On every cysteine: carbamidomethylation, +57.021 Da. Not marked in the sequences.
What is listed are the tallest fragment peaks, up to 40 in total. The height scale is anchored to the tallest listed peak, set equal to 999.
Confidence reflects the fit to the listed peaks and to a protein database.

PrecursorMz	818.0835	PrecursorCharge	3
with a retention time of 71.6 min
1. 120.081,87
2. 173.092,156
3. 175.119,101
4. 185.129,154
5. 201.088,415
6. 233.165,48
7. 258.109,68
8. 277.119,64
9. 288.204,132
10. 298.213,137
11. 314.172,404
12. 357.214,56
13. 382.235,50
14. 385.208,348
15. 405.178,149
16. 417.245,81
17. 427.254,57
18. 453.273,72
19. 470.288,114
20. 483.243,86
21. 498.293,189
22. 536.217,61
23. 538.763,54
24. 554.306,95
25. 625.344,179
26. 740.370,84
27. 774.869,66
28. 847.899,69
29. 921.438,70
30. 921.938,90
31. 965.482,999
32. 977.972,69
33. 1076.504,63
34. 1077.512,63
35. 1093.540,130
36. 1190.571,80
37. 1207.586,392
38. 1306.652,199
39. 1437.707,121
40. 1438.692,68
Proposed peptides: {"AEIALLFEQMVNQPQDAHEIR": "firm"}
Mods: none | Molecular formula: C107H170N30O34S | Calculated monoisotopic mass: 2451.2216 Da | Precursor mass error: +2.9 ppm | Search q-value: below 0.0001 | Organism: Brucella abortus | Measured neutral mass: 2451.229 Da | Order taken from the database: A1-E2, E8-Q9, P14-Q15
Peak identities:
120.081	imm(F)
173.092	a2
175.119	y1
185.129	internal-IA
201.088	b2
258.109	internal-EQ
277.119	internal-FE
288.204	y2
298.213	internal-IAL
314.172	b3
357.214	a4
385.208	b4
405.178	internal-FEQ
417.245	y3
427.254	internal-EIAL
483.243	y8^2
498.293	b5
536.217	internal-FEQM
538.763	y9-NH3^2
554.306	y4
625.344	y5
740.370	y6
774.869	y13-NH3^2
847.899	y14^2
921.438	y15^2
921.938	y15^2+i
965.482	y8
977.972	y16^2
1076.504	y9-NH3
1077.512	y9-NH3+i
1093.540	y9
1207.586	y10
1306.652	y11
1437.707	y12

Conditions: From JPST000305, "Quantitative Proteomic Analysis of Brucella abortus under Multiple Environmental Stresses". The sample was obtained from Brucella abortus. Brucella abortus was exposed for 3 h to seven single stresses (serum, nutrient starvation, acid/heat/salt/osmotic, peroxide/nitric oxide, oxygen deficiency, iron limitation, polymyxin B) and a combined multi-stress, then compared with a control grown in tryptic soy broth. Label-free proteomics quantified the proteome changes, with two biological and two technical replicates per condition. Digestion was done with trypsin. Acquisition was done on Q Exactive.